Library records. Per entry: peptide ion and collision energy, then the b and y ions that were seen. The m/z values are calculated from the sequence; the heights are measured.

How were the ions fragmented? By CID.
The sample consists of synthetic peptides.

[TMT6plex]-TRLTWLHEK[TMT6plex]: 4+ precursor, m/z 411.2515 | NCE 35
244.16[220] b2²⁺, 321.69[187] y3²⁺, 331.22[22] b1, 348.20[11] y6³⁺,
351.23[33] b4²⁺, 376.28[527] y1, 378.23[55] y4²⁺, 379.90[539] b7³⁺,
385.90[55] y7³⁺, 422.91[275] b8³⁺, 444.27[209] b5²⁺, 471.27[55] y5²⁺,
487.32[517] b2, 500.81[1000] b6²⁺, 505.32[780] y2, 521.80[44] y6²⁺,
569.34[308] b7²⁺, 578.34[22] y7²⁺, 633.86[11] b8²⁺, 642.38[66] y3,
887.53[22] b5, 1000.61[22] b6

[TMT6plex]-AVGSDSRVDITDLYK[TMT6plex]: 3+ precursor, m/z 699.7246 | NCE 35
301.21[30] b1, 376.28[30] y1, 400.28[20] b2, 451.75[20] b7²⁺,
457.30[10] b3, 539.34[40] y2, 558.80[230] b9²⁺, 615.34[20] b10²⁺,
652.42[190] y3, 659.36[510] b5, 665.86[20] b11²⁺, 719.91[1000] y10²⁺,
723.38[310] b12²⁺, 767.45[10] y4, 779.92[20] b13²⁺, 849.45[30] y13²⁺,
861.45[10] b14²⁺, 868.50[30] y5, 898.98[40] y14²⁺, 981.58[80] y6

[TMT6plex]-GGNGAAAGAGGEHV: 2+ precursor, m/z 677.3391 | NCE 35
255.15[120] y2, 384.19[10] y3, 441.21[30] y4, 458.26[30] b3,
498.23[90] y5, 515.28[20] b4, 569.27[40] y6, 586.31[90] b5,
618.80[1000] b13²⁺, 626.29[120] y7, 657.35[150] b6, 697.33[70] y8,
728.39[180] b7, 768.36[40] y9, 785.41[110] b8, 839.40[10] y10,
856.45[180] b9, 896.42[20] y11, 913.47[90] b10, 970.49[80] b11,
1099.53[540] b12

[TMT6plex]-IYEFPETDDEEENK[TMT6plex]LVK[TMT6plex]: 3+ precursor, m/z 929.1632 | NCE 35
343.25[237] b1, 376.28[340] y1, 473.35[103] y4²⁺, 475.34[134] y2,
506.32[165] b2, 530.37[217] y5²⁺, 588.43[144] y3, 594.89[186] y6²⁺,
635.36[649] b3, 659.41[227] y7²⁺, 781.45[649] y9²⁺, 782.43[835] b4,
838.96[62] y10²⁺, 879.48[72] b5, 889.48[217] y11²⁺, 945.69[72] y4,
954.00[31] y12²⁺, 1002.53[598] y13²⁺, 1008.52[144] b6, 1059.73[82] y5,
1076.06[361] y14²⁺, 1099.53[247] b14²⁺, 1109.57[41] b7, 1140.59[186] y15²⁺,
1156.07[155] b15²⁺, 1188.77[52] y6, 1205.61[258] b16²⁺, 1222.12[1000] y16²⁺,
1224.60[299] b8, 1317.81[93] y7, 1339.63[361] b9, 1446.86[41] y8,
1468.67[72] b10, 1561.88[31] y9, 1597.71[72] b11, 1676.91[21] y10,
1726.75[72] b12, 1777.96[10] y11, 1840.80[21] b13

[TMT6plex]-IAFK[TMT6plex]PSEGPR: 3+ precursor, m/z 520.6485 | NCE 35
175.12[50] y1, 229.62[10] y4²⁺, 272.17[20] y2, 329.19[410] y3,
343.25[60] b1, 414.29[50] b2, 458.24[20] y4, 459.81[380] b4²⁺,
500.29[80] y7²⁺, 545.27[20] y5, 551.85[70] b6²⁺, 561.36[30] b3,
573.83[60] y8²⁺, 609.35[270] y9²⁺, 616.38[1000] b7²⁺, 642.32[140] y6,
644.89[150] b8²⁺, 693.41[100] b9²⁺

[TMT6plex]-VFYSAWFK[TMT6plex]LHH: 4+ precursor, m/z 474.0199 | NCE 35
136.08[10] y3³⁺, 156.08[40] y1, 304.19[30] y5³⁺, 329.24[90] b1,
366.21[230] y6³⁺, 382.24[110] y4²⁺, 389.89[240] y7³⁺, 406.22[20] y3,
418.90[140] y8³⁺, 455.78[470] y5²⁺, 522.28[10] y10³⁺, 548.82[1000] y6²⁺,
580.00[130] b10³⁺, 584.33[390] y7²⁺, 627.85[410] y8²⁺, 639.37[170] b3,
709.38[80] y9²⁺, 726.40[90] b4, 744.43[10] b8²⁺, 797.44[150] b5,
983.52[10] b6

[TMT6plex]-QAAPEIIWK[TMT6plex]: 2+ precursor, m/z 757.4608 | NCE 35
358.23[330] b1, 376.28[130] y1, 429.27[430] b2, 500.30[620] b3,
562.36[370] y2, 597.36[10] b4, 675.44[210] y3, 726.40[170] b5,
788.52[130] y4, 839.48[180] b6, 917.57[30] y5, 952.57[230] b7,
1014.62[1000] y6, 1085.66[230] y7, 1138.65[70] b8, 1156.69[250] y8

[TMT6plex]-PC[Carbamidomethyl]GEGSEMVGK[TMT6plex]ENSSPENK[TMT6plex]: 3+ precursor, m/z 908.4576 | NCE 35
358.71[30] y4²⁺, 376.28[140] y1, 487.25[90] b2, 490.32[350] y2,
544.28[80] b3, 619.36[50] y3, 673.32[370] b4, 716.41[1000] y4,
730.34[80] b5, 745.91[130] y9²⁺, 774.43[600] y10²⁺, 795.90[470] b11²⁺,
803.45[340] y5, 817.37[160] b6, 823.96[180] y11²⁺, 860.43[720] b12²⁺,
889.48[380] y12²⁺, 890.48[570] y6, 917.45[270] b13²⁺, 946.41[470] b7,
954.00[100] y13²⁺, 960.96[420] b14²⁺, 997.52[90] y14²⁺, 1004.52[900] y7,
1026.03[520] y15²⁺, 1053.01[20] b16²⁺, 1077.45[290] b8, 1090.55[30] y16²⁺,
1117.53[490] b17²⁺, 1119.06[360] y17²⁺, 1133.56[190] y8, 1174.55[380] b18²⁺,
1176.52[300] b9, 1199.07[110] y18²⁺, 1233.54[100] b10, 1490.82[40] y9,
1547.84[110] y10, 1590.80[10] b11, 1719.84[20] b12, 1777.95[10] y12,
1833.89[10] b13

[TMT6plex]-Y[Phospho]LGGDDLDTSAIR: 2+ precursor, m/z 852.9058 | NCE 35
288.20[40] y2, 331.68[30] y6²⁺, 359.24[70] y3, 388.22[10] y7²⁺,
445.73[90] y8²⁺, 446.27[100] y4, 473.20[440] b1, 503.25[70] y9²⁺,
531.76[50] y10²⁺, 547.32[1000] y5, 560.27[40] y11²⁺, 586.28[150] b2,
643.31[110] b3, 662.35[90] y6, 700.33[110] b4, 775.43[870] y7,
815.35[780] b5, 890.46[490] y8, 930.38[770] b6, 1005.48[70] y9,
1043.46[170] b7, 1062.51[80] y10, 1119.53[190] y11, 1158.49[740] b8,
1232.61[200] y12, 1259.54[30] b9, 1346.57[40] b10, 1417.61[30] b11,
1530.69[110] b12

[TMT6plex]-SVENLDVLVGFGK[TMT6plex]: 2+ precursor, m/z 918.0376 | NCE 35
317.20[80] b1, 376.28[90] y1, 416.27[100] b2, 433.30[210] y2,
545.31[200] b3, 580.37[130] y3, 637.39[770] y4, 659.36[240] b4,
736.46[390] y5, 772.44[190] b5, 849.54[400] y6, 887.47[1000] b6,
948.61[560] y7, 986.54[440] b7, 1063.63[270] y8, 1099.62[460] b8,
1176.72[100] y9, 1198.69[380] b9, 1255.71[110] b10, 1290.76[160] y10,
1402.78[90] b11, 1419.80[90] y11, 1459.80[30] b12, 1518.87[50] y12

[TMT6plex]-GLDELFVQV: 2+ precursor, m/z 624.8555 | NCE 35
246.14[244] y2, 345.21[146] y3, 492.28[146] y4, 515.30[24] b3,
605.37[49] y5, 644.35[24] b4, 757.43[244] b5, 904.50[1000] b6,
1003.57[976] b7

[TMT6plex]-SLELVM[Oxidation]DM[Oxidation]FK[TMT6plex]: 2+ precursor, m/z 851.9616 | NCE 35
559.33[667] b3, 670.38[1000] y3, 672.41[667] b4, 771.48[667] b5,
785.41[333] y4, 932.44[333] y5, 1033.54[1000] b7